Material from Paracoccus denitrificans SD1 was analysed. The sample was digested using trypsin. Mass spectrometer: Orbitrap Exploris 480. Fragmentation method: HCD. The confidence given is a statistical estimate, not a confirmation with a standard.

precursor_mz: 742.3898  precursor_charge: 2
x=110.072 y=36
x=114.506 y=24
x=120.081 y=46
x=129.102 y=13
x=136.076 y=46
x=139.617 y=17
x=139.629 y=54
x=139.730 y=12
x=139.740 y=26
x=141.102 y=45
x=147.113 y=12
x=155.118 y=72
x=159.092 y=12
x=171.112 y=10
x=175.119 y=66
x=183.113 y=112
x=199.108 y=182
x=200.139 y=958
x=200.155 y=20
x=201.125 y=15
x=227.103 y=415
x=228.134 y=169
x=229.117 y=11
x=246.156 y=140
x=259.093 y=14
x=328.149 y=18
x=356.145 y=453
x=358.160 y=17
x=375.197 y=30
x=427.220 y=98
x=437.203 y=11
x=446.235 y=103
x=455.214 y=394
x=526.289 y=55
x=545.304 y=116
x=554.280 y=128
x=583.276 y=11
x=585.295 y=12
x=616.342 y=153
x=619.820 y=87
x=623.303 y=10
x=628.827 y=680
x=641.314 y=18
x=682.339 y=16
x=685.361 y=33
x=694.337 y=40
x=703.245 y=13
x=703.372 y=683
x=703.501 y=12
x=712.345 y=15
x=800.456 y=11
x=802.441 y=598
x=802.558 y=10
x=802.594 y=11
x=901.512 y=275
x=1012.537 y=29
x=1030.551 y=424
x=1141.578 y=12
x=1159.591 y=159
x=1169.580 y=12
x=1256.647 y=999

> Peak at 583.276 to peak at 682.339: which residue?
Delta = 99.063; match: valine (V) (residue mass 99.068).

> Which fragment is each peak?
1256.647: y12
200.139: a2
703.372: y7
628.827: y12^2
802.441: y8
356.145: int. PEE
1030.551: y10
227.103: int. PE
455.214: int. PEEV
901.512: y9
199.108: int. PE-CO
228.134: b2
1159.591: y11
616.342: y6
246.156: y2
554.280: int. PEEVV
545.304: y5
446.235: y4
619.820: y12-H2O^2
175.119: y1
685.361: y13^2
375.197: y3
1012.537: y10-H2O
641.314: int. PEEVVS
358.160: int. EEV
682.339: b6
201.125: int. EV-CO
259.093: int. EE
1141.578: y11-H2O
229.117: int. EV
437.203: b4-NH3
583.276: b5
171.112: int. AV

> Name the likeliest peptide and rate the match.
NIPEEVVSAVAEAR
Estimated probability: 99%
Also possible: n/a

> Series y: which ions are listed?
y1, y2, y3, y4, y5, y6, y7, y8, y9, y10, y11, y12 and y13.

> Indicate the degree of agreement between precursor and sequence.
Using the theoretical m/z of 742.3912, one obtains an error of -1.9 ppm.